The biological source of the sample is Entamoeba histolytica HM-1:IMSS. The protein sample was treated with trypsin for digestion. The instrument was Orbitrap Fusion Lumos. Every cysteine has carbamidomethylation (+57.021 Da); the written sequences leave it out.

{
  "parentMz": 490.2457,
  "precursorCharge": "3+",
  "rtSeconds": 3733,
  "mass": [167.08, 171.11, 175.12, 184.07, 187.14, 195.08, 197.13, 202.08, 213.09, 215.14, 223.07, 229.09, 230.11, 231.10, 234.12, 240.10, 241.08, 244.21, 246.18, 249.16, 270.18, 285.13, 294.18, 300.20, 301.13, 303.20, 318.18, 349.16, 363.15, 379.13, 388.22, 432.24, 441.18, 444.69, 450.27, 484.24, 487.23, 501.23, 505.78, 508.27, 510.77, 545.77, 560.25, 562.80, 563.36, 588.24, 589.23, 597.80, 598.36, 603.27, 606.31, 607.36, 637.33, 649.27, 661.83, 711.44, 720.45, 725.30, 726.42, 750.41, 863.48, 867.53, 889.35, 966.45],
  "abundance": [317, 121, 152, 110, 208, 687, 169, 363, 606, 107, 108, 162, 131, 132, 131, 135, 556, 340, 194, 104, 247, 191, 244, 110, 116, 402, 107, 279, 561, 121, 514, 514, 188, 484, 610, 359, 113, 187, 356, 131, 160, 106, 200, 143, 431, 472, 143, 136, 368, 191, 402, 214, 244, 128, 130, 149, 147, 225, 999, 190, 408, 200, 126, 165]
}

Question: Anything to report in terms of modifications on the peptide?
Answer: No modification to report.

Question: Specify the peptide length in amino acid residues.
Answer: A total of 12 residues.

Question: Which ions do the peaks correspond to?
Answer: y2 246.18 | y3 303.20 | y4 450.27 | y5 563.36 | y6 726.42 | y7 863.48 | y7++ 432.24 | y8++ 505.78 | y9++ 562.80 | y10++ 606.31 | y10-NH3++ 597.80 | y11-H2O++ 661.83 | b2-H2O 240.10 | b2-NH3 241.08 | b4-H2O 441.18 | b5-H2O 588.24 | b6-H2O 725.30 | b6-H2O++ 363.15 | b7-NH3 889.35 | b7-H2O++ 444.69 | b8-H2O++ 501.23 | b10-H2O++ 603.27 | a2 230.11 | precursor-H2O+++ 484.24 | internal-SN-H2O 184.07 | internal-SN 202.08 | internal-FH 285.13 | internal-HY 301.13 | internal-LFG 318.18

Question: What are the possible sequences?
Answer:
- QESNFHYLFGVK	confident, 99%

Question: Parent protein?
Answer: Xaa-Pro dipeptidase (EHI_010070, C4M0S1), residues 56 to 67.